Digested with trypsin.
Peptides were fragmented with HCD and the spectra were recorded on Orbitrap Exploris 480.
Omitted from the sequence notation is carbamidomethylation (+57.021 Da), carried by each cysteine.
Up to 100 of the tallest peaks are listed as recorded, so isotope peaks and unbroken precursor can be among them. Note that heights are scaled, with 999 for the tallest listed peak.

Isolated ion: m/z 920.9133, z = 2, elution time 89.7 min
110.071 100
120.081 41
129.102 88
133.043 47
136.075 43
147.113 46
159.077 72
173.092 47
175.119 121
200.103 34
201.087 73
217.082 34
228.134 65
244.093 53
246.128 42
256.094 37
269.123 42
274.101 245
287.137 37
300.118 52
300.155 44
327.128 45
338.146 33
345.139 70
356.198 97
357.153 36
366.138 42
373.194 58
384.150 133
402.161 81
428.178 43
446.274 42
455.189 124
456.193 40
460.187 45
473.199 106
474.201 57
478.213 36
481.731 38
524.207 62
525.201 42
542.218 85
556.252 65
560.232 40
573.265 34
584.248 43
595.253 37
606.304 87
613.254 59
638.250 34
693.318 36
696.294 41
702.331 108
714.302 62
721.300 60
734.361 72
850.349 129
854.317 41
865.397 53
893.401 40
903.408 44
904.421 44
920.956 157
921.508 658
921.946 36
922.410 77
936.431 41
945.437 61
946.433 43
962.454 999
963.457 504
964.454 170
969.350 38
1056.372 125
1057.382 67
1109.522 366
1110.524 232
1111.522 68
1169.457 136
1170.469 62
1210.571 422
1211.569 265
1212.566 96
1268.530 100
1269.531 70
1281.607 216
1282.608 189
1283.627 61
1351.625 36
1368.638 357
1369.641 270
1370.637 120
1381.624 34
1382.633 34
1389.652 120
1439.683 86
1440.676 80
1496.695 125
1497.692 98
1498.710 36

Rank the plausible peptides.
{"TGDAGASATFPMQCSALR": "99%"}

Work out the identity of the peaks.
120.081 Imm-F | 133.043 Imm-C(cam) | 159.077 b2+ | 173.092 int. AT | 175.119 y1+ | 200.103 int. AGA | 244.093 int. GDA | 256.094 b3-H2O+ | 274.101 b3+ | 287.137 int. AGAS | 327.128 b4-H2O+ | 345.139 b4+ | 384.150 b5-H2O+ | 402.161 b5+ | 446.274 y4+ | 455.189 b6-H2O+ | 456.193 b6-H2O+ M+1 | 473.199 b6+ | 474.201 b6+ M+1 | 542.218 b7-H2O+ | 560.232 b7+ | 606.304 y5+ | 613.254 b8-H2O+ | 714.302 b9-H2O+ | 734.361 y6+ | 865.397 y7+ | 945.437 y8-NH3+ | 946.433 y8-NH3+ M+1 | 962.454 y8+ | 963.457 y8+ M+1 | 964.454 y8+ M+2 | 1109.522 y9+ | 1110.524 y9+ M+1 | 1111.522 y9+ M+2 | 1210.571 y10+ | 1211.569 y10+ M+1 | 1212.566 y10+ M+2 | 1281.607 y11+ | 1282.608 y11+ M+1 | 1351.625 y12-NH3+ | 1368.638 y12+ | 1369.641 y12+ M+1 | 1370.637 y12+ M+2 | 1439.683 y13+ | 1440.676 y13+ M+1 | 1496.695 y14+ | 1497.692 y14+ M+1

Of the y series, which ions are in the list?
y1, y4, y5, y6, y7, y8, y9, y10, y11, y12, y13 and y14.

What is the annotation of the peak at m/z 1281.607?
The peak at m/z 1281.607 is y11+: the last 11 residues (ATFPMQCSALR), charge 1+.

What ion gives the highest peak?
The ion observed at m/z 962.454 is y8+. It represents the last 8 residues (PMQCSALR), charge 1+.